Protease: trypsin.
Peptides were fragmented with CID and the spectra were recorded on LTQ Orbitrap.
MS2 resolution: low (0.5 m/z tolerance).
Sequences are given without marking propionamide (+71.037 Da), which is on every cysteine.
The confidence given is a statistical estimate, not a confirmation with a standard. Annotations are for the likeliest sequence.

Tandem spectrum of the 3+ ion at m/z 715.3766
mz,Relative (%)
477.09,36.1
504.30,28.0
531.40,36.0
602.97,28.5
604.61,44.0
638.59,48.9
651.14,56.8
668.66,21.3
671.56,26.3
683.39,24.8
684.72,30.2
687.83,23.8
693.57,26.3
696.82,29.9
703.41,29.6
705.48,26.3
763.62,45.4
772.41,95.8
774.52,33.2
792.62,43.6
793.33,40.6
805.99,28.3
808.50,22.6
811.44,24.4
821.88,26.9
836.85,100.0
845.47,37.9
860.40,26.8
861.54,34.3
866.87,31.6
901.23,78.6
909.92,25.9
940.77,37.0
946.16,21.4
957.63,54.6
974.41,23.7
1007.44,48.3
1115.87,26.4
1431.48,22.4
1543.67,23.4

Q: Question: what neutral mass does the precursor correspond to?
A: With 1.00728 as the proton mass, (m/z − 1.00728) × 3 = 2143.108 Da.

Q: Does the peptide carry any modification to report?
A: No, nothing to report.

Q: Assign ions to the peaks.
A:
- y_4, 504.30
- y_11^2+, 602.97
- y_6, 703.41
- y_14^2+, 772.41
- y_7, 774.52
- b_7, 811.44
- y_15^2+, 836.85
- y_8, 845.47
- y_16^2+, 901.23
- y_17^2+, 957.63
- y_9, 974.41
- y_18^2+, 1007.44

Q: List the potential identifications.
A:
1) MVIEKLPEMVEAAAKPMEK (confident)

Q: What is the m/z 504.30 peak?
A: The ion observed at m/z 504.30 is y_4. It represents the last 4 residues (PMEK), charge 1+.

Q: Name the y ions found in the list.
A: y4, y6, y7, y8, y9, y11, y14, y15, y16, y17 and y18.

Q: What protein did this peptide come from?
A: Flotillin family protein (CPZ25_002940, A0A4P9C4R4), residues 375 to 393.

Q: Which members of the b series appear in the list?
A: b7.